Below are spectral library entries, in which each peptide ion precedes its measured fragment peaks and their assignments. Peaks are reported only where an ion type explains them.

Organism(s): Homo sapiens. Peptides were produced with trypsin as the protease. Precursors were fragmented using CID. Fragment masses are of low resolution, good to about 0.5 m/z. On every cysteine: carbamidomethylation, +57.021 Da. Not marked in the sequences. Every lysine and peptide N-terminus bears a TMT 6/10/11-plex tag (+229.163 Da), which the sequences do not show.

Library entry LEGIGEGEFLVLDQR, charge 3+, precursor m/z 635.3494
303.16	37	y2
418.20	53	y3
531.22	59	y4
572.40	23	b9-18^2+
581.44	46	b9^2+
630.20	21	y5
642.52	36	b4
687.49	100	b11^2+
743.27	20	y6
744.07	48	b12^2+
828.39	16	b6
1014.41	31	b8
Est. probability: 99%